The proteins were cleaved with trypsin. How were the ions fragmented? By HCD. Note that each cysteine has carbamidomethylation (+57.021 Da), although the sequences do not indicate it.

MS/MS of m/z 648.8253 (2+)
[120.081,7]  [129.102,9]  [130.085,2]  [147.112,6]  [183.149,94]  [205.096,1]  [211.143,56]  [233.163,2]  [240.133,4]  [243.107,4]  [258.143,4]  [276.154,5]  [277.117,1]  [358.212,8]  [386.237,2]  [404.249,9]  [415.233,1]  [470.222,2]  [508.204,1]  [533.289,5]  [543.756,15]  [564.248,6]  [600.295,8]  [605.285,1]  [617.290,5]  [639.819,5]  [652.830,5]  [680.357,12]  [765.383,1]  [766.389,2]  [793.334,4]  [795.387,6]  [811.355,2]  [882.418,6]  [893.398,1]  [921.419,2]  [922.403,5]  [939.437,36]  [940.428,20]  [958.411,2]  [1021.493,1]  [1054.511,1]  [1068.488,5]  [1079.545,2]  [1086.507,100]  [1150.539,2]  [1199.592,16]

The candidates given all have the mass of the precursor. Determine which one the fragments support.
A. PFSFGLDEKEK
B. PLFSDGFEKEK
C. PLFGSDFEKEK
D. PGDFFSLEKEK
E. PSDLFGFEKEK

Result: C, PLFGSDFEKEK.

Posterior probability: 0.99
Fragment ions: 1086.507: y9 | 183.149: a2 | 211.143: b2 | 939.437: y8 | 1199.592: y10 | 543.756: y9 2+ | 680.357: y5 | 404.249: y3 | 129.102: y1-H2O | 600.295: y10 2+ | 358.212: b3 | 120.081: immonium F | 882.418: y7 | 795.387: y6 | 147.112: y1 | 922.403: y8-NH3 | 1068.488: y9-H2O | 617.290: b6 | 639.819: precursor-H2O 2+ | 533.289: y4 | 276.154: y2 | 258.143: y2-H2O | 470.222: y8 2+ | 1150.539: b10 | 386.237: y3-H2O | 921.419: y8-H2O | 130.085: y1-NH3 | 415.233: b4 | 893.398: b8 | 1021.493: b9 | 277.117: int FE | 205.096: int FG